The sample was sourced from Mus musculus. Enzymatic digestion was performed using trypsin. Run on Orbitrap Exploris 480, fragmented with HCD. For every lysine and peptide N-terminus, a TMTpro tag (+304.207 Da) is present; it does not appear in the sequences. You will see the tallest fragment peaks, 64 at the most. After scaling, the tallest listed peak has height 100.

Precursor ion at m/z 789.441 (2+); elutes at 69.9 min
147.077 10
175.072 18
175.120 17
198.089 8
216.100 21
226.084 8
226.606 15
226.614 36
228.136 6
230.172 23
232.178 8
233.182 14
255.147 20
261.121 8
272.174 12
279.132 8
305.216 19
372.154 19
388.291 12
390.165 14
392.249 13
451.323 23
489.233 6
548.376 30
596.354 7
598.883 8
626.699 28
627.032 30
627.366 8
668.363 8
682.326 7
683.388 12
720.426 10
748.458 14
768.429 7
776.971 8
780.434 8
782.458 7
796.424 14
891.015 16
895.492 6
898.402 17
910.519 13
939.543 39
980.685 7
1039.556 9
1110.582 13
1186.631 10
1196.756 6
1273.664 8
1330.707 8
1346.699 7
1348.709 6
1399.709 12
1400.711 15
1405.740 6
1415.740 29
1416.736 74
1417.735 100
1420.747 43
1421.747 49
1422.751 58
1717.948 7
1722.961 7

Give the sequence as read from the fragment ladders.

The 2+ precursor at m/z 789.441 corresponds to a neutral mass of 1576.867 Da.

From the C-terminus, the y series, with water plus one proton (19.018) as its origin:
y1 175.120: +156.102 = R
y2 272.174: +97.054 = P
y? 596.354: +324.180 = residues not identified by this step
y? 683.388: +87.034 = S
y? 782.458: +99.070 = V
y? 910.519: +128.061 = Q
y? 1186.631: +276.112 = a gap that could be E + F
From the final y ion to the full peptide (MH+): 391.24 = S with the terminal +304.21

For the b series, read from the N-terminus and start from a proton (1.007):
b1 392.249: +391.242 = S with the terminal +304.21
b3 668.363: +276.114 = a gap that could be E + F
b4 796.424: +128.061 = Q
b5 895.492: +99.068 = V
b7 1039.556: +144.064 = a gap that could be G + S
b8 1110.582: +71.026 = A

From b 1039.556, y 596.354 and the neutral mass: 57.03 = G
From b 1110.582, y 272.174 and the neutral mass: 196.13 = a gap that could be P + V

The steps fix S<276.114>QVSGA<196.13>PR, where a mass stands for residues that they leave open.

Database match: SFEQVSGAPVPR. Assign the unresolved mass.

- FE: calculated 276.111, observed 276.114
- PV: calculated 196.121, observed 196.13
Total: 1576.853 Da calculated, 1576.867 Da from the precursor.

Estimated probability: 0.99
Peak identities: 255.147 [y2-NH3], 305.216 [whole tag], 175.120 [y1], 796.424 [b4], 1110.582 [b8], 392.249 [b1], 910.519 [y9], 272.174 [y2], 683.388 [y7], 1186.631 [y11], 1039.556 [b7], 668.363 [b3], 780.434 [p-H2O^2], 768.429 [a4], 782.458 [y8], 596.354 [y6], 895.492 [b5]